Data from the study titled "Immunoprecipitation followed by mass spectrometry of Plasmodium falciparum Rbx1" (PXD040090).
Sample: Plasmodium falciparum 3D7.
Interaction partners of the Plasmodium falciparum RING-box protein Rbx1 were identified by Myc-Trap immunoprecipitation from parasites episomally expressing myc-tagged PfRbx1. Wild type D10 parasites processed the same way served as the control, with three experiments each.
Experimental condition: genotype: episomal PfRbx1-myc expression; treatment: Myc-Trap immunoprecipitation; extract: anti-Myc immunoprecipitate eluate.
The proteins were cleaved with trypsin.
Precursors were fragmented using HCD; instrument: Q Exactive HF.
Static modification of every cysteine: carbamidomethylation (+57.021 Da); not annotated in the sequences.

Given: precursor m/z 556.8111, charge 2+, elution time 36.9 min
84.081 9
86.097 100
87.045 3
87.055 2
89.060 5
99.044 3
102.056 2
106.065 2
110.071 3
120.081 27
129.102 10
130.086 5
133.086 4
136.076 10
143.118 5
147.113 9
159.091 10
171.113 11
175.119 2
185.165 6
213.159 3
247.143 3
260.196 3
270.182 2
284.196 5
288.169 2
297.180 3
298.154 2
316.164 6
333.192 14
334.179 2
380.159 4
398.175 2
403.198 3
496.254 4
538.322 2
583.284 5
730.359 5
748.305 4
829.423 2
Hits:
  IGLVFSYWK (confidence 99%)
Chemical formula: C57H81N11O12; Calculated monoisotopic mass: 1111.6066 Da; Precursor error: +0.9 ppm; Explained intensity: 82%; Protein match: FACT complex subunit (PF3D7_0517400, Q8I3T4); Position in protein: 14-22; Neutral mass: 1111.608 Da; Stretches of unproven order: I1-G2
Matched peaks: 84.081 -> K-NH3 immonium; 86.097 -> L/I immonium; 120.081 -> F immonium; 129.102 -> y1-H2O; 130.086 -> y1-NH3; 136.076 -> Y immonium; 143.118 -> a2; 147.113 -> y1; 159.091 -> W immonium; 171.113 -> b2; 185.165 -> LV-CO internal; 213.159 -> LV internal; 247.143 -> VF internal; 270.182 -> GLV internal; 284.196 -> b3; 316.164 -> y2-NH3; 333.192 -> y2; 496.254 -> y3; 583.284 -> y4; 730.359 -> y5; 829.423 -> y6